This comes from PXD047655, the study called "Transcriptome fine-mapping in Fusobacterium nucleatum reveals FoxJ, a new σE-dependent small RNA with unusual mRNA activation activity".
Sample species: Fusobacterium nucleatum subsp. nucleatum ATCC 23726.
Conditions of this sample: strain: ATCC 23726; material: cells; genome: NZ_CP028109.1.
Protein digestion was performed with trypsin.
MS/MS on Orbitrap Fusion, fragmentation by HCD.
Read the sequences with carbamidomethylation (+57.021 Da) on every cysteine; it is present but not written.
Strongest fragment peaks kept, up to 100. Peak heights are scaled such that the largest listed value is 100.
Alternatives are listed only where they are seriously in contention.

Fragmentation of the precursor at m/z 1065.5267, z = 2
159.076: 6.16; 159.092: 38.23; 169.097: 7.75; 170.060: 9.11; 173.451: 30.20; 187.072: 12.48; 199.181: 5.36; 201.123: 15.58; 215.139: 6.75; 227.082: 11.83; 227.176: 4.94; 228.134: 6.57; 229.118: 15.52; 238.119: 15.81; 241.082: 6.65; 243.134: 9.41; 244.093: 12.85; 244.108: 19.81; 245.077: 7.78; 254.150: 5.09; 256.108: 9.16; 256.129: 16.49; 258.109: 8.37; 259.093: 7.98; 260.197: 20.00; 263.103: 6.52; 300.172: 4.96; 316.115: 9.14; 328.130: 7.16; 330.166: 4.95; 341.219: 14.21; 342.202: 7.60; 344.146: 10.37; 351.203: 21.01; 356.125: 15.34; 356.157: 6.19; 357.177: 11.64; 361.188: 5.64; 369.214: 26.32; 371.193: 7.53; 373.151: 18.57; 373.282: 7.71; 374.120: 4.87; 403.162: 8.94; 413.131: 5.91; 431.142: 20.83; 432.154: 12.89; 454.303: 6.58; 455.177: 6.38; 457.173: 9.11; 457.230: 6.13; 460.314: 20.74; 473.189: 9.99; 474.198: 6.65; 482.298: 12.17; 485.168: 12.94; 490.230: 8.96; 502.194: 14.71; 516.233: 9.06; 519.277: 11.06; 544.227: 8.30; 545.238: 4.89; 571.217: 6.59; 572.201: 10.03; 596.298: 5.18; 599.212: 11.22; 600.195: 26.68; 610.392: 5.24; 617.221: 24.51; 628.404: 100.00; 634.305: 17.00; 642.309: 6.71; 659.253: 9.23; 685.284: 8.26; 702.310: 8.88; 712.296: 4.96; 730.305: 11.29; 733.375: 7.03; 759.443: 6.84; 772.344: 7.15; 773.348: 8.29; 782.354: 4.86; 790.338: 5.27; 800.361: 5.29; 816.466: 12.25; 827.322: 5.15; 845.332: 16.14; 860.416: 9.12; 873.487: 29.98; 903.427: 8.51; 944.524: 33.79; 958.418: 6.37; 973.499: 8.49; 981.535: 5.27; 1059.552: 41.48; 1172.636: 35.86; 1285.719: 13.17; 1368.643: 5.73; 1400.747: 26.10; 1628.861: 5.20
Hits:
* WGEEDIDIIDAGGMPASIIK (confidence 0.99)
Formula: C94H148N22O32S | Theoretical neutral mass: 2129.0351 Da | Mass error: +1.8 ppm | Bond coverage: 16 of 19 | Protein match: 3-oxoacid CoA-transferase, B subunit (dxnH, D5RDY6) | Measured neutral mass: 2129.039 Da
Matched peaks: {"int(AS)": 159.076, "imm. W": 159.092, "int(PA)": 169.097, "int(GE)": 187.072, "int(II-CO)": 199.181, "int(SI)": 201.123, "int(II)": 227.176, "int(DI)": 229.118, "int(PAS-H2O)": 238.119, "int(EE-H2O)": 241.082, "int(DAG)": 244.093, "b(2)": 244.108, "int(ED)": 245.077, "int(PAS)": 256.129, "int(EE)": 259.093, "y(2)": 260.197, "int(GEE)": 316.115, "int(IDI)": 342.202, "int(DID)": 344.146, "int(IDAG)": 357.177, "int(PASI)": 369.214, "b(3)": 373.151, "y(3)": 373.282, "int(EED)": 374.120, "int(GEED)": 431.142, "int(DIDI)": 457.230, "y(4)": 460.314, "int(EDID)": 473.189, "a(4)": 474.198, "int(PASII)": 482.298, "b(4)": 502.194, "b(5)-H2O": 599.212, "y(6)-H2O": 610.392, "b(5)": 617.221, "y(6)": 628.404, "a(6)": 702.310, "b(6)-H2O": 712.296, "b(6)": 730.305, "y(7)": 759.443, "y(8)": 816.466, "b(7)-H2O": 827.322, "b(7)": 845.332, "y(9)": 873.487, "y(10)": 944.524, "b(8)": 958.418, "y(11)": 1059.552, "y(12)": 1172.636, "y(13)": 1285.719, "y(14)": 1400.747, "y(16)": 1628.861}